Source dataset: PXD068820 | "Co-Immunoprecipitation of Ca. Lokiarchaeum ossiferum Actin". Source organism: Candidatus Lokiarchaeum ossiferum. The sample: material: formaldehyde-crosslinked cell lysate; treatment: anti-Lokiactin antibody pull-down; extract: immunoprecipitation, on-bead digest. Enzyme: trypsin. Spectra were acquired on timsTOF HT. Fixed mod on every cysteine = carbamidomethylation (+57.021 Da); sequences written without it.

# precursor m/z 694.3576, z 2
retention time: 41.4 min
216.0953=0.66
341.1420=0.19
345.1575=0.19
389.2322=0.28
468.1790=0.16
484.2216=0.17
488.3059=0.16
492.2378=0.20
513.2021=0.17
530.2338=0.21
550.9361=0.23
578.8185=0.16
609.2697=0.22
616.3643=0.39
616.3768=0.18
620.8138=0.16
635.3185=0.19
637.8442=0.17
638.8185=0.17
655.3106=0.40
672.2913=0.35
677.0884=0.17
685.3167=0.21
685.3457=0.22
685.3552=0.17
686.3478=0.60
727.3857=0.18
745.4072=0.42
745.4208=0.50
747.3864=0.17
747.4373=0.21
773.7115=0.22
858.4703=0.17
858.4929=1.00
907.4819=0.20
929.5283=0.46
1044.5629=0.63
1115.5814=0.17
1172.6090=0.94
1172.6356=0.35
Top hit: NTGADALENIEIK (0.99)
PTMs: none; Bond coverage: 8 of 12; Protein's organism: Candidatus Lokiarchaeum
Peak labels:
216.0953=0.66 = b2
341.1420=0.19 = n/a
345.1575=0.19 = n/a
389.2322=0.28 = y3
468.1790=0.16 = n/a
484.2216=0.17 = n/a
488.3059=0.16 = n/a
492.2378=0.20 = n/a
513.2021=0.17 = b6-NH3
530.2338=0.21 = n/a
550.9361=0.23 = n/a
578.8185=0.16 = n/a
609.2697=0.22 = n/a
616.3643=0.39 = y5
616.3768=0.18 = n/a
620.8138=0.16 = n/a
635.3185=0.19 = n/a
637.8442=0.17 = n/a
638.8185=0.17 = n/a
655.3106=0.40 = n/a
672.2913=0.35 = n/a
677.0884=0.17 = n/a
685.3167=0.21 = n/a
685.3457=0.22 = n/a
685.3552=0.17 = p-H2O^2
686.3478=0.60 = n/a
727.3857=0.18 = y6-H2O
745.4072=0.42 = y6
745.4208=0.50 = n/a
747.3864=0.17 = n/a
747.4373=0.21 = n/a
773.7115=0.22 = n/a
858.4703=0.17 = n/a
858.4929=1.00 = y7
907.4819=0.20 = n/a
929.5283=0.46 = y8
1044.5629=0.63 = y9
1115.5814=0.17 = y10
1172.6090=0.94 = y11
1172.6356=0.35 = n/a